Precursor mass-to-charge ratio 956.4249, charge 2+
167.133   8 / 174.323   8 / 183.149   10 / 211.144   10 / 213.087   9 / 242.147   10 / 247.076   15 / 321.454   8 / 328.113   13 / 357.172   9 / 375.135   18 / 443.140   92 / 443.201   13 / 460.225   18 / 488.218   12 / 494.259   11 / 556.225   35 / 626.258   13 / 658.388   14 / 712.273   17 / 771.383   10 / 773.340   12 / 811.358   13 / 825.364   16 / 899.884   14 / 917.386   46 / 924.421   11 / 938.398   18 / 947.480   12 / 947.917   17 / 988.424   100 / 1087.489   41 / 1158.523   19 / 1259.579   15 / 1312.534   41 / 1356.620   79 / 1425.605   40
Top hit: LPDDDPTAVAGSFSC(+57.02)TMK
Probability correct: 0.99
Also possible: -
Molecular formula: C80H126N20O30S2; Calculated mass: 1910.8390 Da; Intensity explained: 65%; Backbone bonds with an ion: 10 of 17; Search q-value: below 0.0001; Measured neutral mass: 1910.835 Da
Fragment ions: 183.149: a2, 211.144: b2, 213.087: PD internal, 328.113: PDD internal, 443.140: PDDD internal, 556.225: b5, 626.258: y5, 773.340: y6, 825.364: b8, 899.884: y17(2+), 917.386: y8, 924.421: b9, 947.917: p-17(2+), 988.424: y9, 1087.489: y10, 1158.523: y11, 1259.579: y12, 1356.620: y13

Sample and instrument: The biological source of the sample is Homo sapiens. RPE pellets freeze/thawed, differential centrifugation to organelle-enriched fraction; surfactant cocktail extraction, precipitation, on-pellet tryptic digestion; nano-LC (65 cm C18, 180 min) Orbitrap Fusion Lumos DDA, HCD, 240k MS1 (IonStar label-free). Sample conditions: material: retinal pigment epithelium, organelle-enriched fraction; clinical group: early AMD (Minnesota Grading System stage 2). Enzyme used for proteolysis: trypsin. The instrument used was Orbitrap Fusion Lumos.